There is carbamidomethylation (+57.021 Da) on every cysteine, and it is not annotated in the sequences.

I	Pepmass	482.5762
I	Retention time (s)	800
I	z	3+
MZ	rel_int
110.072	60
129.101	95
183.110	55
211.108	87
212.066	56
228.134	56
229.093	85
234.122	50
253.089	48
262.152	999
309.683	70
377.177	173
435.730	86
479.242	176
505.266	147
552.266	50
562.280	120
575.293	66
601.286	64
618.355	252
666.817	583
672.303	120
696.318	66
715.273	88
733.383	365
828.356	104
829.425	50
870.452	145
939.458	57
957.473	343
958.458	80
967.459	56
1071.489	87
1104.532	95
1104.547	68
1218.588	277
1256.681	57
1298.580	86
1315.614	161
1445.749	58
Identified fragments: y(2) = 262.152, y(3) = 377.177, y(4) = 505.266, y(5) = 618.355, y(5)²⁺ = 309.683, y(6) = 733.383, y(7) = 870.452, y(7)²⁺ = 435.730, y(8) = 957.473, y(8)²⁺ = 479.242, y(9) = 1104.547, y(10) = 1218.588, y(11)²⁺ = 666.817, b(2) = 228.134, b(7) = 828.356, y(8)-H2O = 939.458, y(10)-NH3²⁺ = 601.286, y(11)-NH3 = 1315.614, b(2)-NH3 = 211.108, b(6)-NH3 = 696.318, internal-NN = 229.093, imm H = 110.072
Likeliest peptide: INNFSHDIKDSR
Est. probability: 99%
Alternatives: nothing close
Modifications: none
Chemical formula: C61H96N20O21
Error: +0.6 ppm
Cleavages seen: 10 of 11

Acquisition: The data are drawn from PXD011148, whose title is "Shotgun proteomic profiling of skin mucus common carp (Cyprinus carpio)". The sample was sourced from Cyprinus carpio. Recorded for this sample: material: skin mucus; treatment: Ichthyophthirius multifiliis exposure by cohabitation; time: 9 days post-exposure; group: exposed 9 days. The peptides result from digestion with trypsin. Acquired on TripleTOF 5600.